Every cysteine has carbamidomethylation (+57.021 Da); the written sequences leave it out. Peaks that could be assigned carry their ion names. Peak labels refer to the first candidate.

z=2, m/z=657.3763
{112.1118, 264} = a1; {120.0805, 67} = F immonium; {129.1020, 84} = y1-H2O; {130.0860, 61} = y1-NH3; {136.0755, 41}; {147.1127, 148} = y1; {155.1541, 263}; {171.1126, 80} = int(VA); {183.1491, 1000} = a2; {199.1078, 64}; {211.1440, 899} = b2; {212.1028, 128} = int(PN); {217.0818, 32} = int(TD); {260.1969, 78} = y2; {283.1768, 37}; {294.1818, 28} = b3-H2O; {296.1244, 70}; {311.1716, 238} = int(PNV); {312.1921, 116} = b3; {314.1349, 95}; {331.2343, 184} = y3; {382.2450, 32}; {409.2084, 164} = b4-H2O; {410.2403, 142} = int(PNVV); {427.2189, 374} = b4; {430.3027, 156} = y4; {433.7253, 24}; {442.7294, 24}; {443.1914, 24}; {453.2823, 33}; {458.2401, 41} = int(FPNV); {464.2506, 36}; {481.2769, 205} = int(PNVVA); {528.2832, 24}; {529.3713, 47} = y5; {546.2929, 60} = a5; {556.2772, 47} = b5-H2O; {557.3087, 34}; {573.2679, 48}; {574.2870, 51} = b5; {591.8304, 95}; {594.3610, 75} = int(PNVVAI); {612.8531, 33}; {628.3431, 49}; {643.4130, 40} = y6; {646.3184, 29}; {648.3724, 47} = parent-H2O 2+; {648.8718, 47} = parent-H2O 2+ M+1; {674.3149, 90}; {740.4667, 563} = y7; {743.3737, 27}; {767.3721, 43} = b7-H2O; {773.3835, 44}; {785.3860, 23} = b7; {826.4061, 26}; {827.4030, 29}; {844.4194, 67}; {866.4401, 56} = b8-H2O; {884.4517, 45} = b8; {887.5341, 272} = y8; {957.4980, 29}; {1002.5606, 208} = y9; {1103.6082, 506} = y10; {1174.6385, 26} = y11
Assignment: [+26.0157]-IATDFPNVVAIK [fair, 80%]; alternatively other [speculative, 20%]

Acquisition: organism=Prevotella intermedia ATCC 25611 = DSM 20706. The sample: strain: ATCC 25611; medium: brain-heart infusion and tryptic soy broth with hemin, vitamin K and cysteine; time: 24 h growth. The digesting enzyme was trypsin. Note that the instrument was Orbitrap Fusion Lumos.